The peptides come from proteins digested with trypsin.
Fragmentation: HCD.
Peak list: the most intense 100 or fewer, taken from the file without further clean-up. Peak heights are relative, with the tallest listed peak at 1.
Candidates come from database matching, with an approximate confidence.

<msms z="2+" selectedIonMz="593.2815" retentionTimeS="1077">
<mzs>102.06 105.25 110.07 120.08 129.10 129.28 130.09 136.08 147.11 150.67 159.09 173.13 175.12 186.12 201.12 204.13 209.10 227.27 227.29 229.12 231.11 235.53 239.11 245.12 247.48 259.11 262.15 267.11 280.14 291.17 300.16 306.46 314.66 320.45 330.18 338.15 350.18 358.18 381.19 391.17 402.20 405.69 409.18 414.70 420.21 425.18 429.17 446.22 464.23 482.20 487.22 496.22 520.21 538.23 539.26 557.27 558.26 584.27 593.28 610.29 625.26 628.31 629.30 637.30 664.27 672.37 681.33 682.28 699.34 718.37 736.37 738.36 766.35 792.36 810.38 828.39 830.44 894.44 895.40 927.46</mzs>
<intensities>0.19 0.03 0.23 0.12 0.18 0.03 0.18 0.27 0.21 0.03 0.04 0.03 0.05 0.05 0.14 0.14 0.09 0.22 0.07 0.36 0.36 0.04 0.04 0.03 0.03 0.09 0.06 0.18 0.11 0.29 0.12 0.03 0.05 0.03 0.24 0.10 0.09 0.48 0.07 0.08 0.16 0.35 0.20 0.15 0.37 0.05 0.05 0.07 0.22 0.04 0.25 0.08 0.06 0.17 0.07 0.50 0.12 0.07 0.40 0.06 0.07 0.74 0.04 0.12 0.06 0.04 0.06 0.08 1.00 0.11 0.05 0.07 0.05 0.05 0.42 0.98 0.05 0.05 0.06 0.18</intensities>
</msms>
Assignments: [(102.06, "Imm-E"), (110.07, "Imm-H"), (120.08, "Imm-F"), (129.10, "y1-H2O"), (130.09, "y1-NH3"), (147.11, "y1"), (186.12, "y2-H2O"), (201.12, "VE-CO internal"), (204.13, "y2"), (209.10, "AH internal"), (229.12, "VE internal"), (231.11, "a2"), (239.11, "HE-CO internal"), (259.11, "b2"), (267.11, "HE internal"), (280.14, "AAH internal"), (291.17, "y3"), (300.16, "VEA internal"), (314.66, "y6^2"), (330.18, "a3"), (338.15, "AHE internal"), (350.18, "y7^2"), (358.18, "b3"), (402.20, "y4-H2O"), (405.69, "y8-H2O^2"), (409.18, "EAAH internal"), (414.70, "y8^2"), (420.21, "y4"), (425.18, "AHES internal"), (464.23, "y9^2"), (487.22, "b4"), (539.26, "y5-H2O"), (557.27, "y5"), (558.26, "b5"), (584.27, "parent-H2O^2"), (593.28, "parent^2"), (610.29, "y6-H2O"), (628.31, "y6"), (629.30, "b6"), (681.33, "y7-H2O"), (699.34, "y7"), (738.36, "a7"), (766.35, "b7"), (810.38, "y8-H2O"), (828.39, "y8"), (895.40, "b8"), (927.46, "y9")]
Ranked matches:
1) (pyro)-QFVEAAHESGK | 99%
Chemical formula: C52H76N14O18
Precursor mass error: +1.9 ppm
Bond coverage: 9 of 10
Order not fixed by the main ion series: Q1-F2